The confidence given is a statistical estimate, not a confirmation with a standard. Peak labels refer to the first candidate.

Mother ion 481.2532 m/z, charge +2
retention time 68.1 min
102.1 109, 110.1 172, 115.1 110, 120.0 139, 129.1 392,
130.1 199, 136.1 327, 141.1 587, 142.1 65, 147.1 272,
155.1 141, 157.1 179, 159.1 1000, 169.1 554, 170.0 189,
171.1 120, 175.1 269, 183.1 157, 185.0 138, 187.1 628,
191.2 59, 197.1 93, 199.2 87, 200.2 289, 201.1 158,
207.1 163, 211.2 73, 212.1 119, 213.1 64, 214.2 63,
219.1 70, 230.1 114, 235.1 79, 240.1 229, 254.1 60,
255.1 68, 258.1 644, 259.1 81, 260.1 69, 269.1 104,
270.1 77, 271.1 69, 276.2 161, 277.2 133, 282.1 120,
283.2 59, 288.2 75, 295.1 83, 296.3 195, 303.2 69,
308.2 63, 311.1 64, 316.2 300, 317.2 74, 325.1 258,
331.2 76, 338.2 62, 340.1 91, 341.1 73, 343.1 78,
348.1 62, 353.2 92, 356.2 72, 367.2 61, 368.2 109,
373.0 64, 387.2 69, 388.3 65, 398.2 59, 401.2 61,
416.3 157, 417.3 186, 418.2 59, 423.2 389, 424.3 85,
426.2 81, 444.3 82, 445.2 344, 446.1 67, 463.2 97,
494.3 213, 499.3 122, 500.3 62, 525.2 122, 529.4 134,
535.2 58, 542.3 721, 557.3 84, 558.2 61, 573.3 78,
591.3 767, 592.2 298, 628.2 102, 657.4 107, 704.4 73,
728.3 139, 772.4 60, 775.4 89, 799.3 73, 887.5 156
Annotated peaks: y1 at 147.1 | y2 at 276.2 | y3 at 423.2 | y4 at 494.3 | y5 at 591.3 | y5++ at 296.3 | y6 at 704.4 | y7 at 775.4 | b2 at 187.1 | b3 at 258.1 | y1-H2O at 129.1 | y5-H2O at 573.3 | b2-H2O at 169.1 | b3-H2O at 240.1 | b4-H2O at 353.2 | a2 at 159.1 | a3 at 230.1 | Imm-F at 120.0 | y3 13C at 424.3 | y5 13C at 592.2
Top hit: ADALPAFEK
Confidence: 99%
Molecular formula: C44H68N10O14
Calculated monoisotopic mass: 960.4916 Da
Matched intensity: 39%
Bonds covered: 7 of 8
From protein: Glycine betaine-binding protein YehZ (yehZ, P33362)

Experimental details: Sample species: Escherichia coli. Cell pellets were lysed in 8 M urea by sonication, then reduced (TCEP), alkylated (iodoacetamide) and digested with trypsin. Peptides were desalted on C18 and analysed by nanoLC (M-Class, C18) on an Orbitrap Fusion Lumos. Sample conditions: material: cells. The peptides come from proteins digested with trypsin. Analysis was carried out on Orbitrap Fusion Lumos. Fragment m/z values are accurate only to about 0.5.